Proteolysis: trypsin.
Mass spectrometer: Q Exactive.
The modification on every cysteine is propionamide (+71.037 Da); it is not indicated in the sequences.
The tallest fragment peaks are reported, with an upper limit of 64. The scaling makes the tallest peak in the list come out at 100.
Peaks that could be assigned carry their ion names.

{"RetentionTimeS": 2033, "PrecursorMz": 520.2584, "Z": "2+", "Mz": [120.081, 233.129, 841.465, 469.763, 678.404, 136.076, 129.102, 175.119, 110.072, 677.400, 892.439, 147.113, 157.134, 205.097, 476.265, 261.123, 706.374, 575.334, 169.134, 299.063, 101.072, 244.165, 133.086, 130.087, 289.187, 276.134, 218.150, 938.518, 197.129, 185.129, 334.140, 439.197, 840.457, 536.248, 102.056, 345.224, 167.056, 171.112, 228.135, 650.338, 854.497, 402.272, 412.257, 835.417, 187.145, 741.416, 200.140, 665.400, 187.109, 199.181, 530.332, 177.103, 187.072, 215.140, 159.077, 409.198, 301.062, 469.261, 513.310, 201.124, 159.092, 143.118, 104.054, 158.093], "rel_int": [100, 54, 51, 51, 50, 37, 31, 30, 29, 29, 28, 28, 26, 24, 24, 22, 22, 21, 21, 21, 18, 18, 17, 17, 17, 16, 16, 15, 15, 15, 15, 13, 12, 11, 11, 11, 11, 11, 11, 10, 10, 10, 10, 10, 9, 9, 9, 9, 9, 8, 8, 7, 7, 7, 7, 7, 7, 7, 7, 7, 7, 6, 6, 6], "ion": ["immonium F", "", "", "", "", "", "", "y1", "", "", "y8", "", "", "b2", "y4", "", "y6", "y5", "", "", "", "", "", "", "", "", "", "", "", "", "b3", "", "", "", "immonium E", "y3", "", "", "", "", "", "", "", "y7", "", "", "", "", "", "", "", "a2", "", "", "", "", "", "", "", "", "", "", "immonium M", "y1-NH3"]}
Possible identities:
#1 FGEMVMAVR	99%
Chemical formula: C45H74N12O12S2
Calculated monoisotopic mass: 1038.4991 Da
Share of listed intensity explained: 27%
Backbone bonds with an ion: 7 of 8
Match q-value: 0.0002